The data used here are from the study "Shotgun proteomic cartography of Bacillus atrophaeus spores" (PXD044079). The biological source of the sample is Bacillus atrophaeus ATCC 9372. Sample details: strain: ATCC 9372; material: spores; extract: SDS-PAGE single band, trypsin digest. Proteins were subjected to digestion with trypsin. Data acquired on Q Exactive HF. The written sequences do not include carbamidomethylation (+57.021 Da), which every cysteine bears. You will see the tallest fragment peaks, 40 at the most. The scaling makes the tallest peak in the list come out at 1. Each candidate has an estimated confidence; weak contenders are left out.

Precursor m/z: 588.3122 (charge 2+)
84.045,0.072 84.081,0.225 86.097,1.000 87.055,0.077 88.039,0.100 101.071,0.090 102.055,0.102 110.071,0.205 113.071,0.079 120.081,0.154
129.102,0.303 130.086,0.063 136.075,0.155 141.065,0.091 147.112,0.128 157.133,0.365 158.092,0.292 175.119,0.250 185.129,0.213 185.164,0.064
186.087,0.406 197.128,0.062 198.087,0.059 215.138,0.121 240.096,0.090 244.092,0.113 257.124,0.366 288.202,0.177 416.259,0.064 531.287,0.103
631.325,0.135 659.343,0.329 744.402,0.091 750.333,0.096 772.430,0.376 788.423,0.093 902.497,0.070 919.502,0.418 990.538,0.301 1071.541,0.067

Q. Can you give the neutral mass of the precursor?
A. 1174.610 Da = 2 × (m/z − 1.00728).

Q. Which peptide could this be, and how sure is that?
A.
1. NAAFIQDQLR, confident

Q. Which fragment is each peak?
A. 84.05 = imm(Q-17); 86.10 = imm(L/I); 87.06 = a1; 88.04 = imm(D); 101.07 = imm(Q); 120.08 = imm(F); 158.09 = a2; 175.12 = y1; 186.09 = b2; 240.10 = b3-17; 244.09 = internal QD; 257.12 = b3; 288.20 = y2; 416.26 = y3; 531.29 = y4; 659.34 = y5; 772.43 = y6; 919.50 = y7; 990.54 = y8

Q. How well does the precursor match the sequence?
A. Calculated m/z: 588.3120; error: +0.3 ppm.